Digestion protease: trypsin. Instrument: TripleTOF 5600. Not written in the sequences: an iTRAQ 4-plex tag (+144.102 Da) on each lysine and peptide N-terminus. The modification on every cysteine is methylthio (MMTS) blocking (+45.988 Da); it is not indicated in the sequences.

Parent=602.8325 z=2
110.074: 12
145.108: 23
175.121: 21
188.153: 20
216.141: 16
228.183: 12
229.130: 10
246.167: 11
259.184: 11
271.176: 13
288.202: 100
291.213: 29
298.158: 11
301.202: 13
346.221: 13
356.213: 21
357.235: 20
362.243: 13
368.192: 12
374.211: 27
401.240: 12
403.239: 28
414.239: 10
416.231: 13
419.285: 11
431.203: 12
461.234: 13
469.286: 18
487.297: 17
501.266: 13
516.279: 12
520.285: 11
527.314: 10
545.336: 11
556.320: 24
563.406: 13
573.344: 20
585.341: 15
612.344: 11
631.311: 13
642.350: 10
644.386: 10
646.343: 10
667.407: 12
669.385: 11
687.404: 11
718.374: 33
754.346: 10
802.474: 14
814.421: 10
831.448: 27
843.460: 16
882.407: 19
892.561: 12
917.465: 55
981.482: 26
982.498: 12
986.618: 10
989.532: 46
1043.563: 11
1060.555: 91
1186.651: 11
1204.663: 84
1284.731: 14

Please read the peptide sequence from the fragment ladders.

Precursor neutral mass is 1203.650 Da (m/z 602.8325, charge state 2+).

y series | from C-terminus | start H2O + H+ (19.018):
y1 175.121: +156.103 = R
y2 288.202: +113.081 = L/I
y(n) 718.374: +430.172 = a gap that this step does not resolve
y(n) 831.448: +113.074 = L/I
y(n) 989.532: +158.084 = a gap (could be A + S, or G + T, in either order)
Gap between the last y ion and the whole peptide (MH+): 215.13 = A with the terminal +144.10

b series | from N-terminus | start H+ (1.007):
b(n) 374.211: +373.204 = a gap (could be Q + T, after taking off the terminal +144.10, in either order)
b(n) 487.297: +113.086 = L/I
b(n) 687.404: +200.107 = a gap (could be L/I + S, or T + V, in either order)
b(n) 917.465: +230.061 = maybe D + D
What remains between the final b ion and the whole peptide (MH+, less water)? 269.18 = a gap (could be L/I + R, in either order)

Partial sequence: A[158.084 Da]L[200.107 Da][230.061 Da]LR. Each L may be isoleucine.

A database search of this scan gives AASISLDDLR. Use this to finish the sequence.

158.084 = AS (calculated 158.069)
200.107 = SL (calculated 200.116)
230.061 = DD (calculated 230.054)
Peptide mass: 1203.658 Da (calculated).

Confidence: almost certain
Ions assigned: 175.121 y1, 288.202 y2, 718.374 y6, 831.448 y7, 416.231 y7^2, 989.532 y9, 374.211 b3, 487.297 b4, 687.404 b6, 917.465 b8, 271.176 y2-NH3, 814.421 y7-NH3, 469.286 b4-H2O, 556.320 b5-H2O, 188.153 a1, 259.184 a2, 346.221 a3, 1204.663 p, 401.240 SISL internal, 145.108 tag ion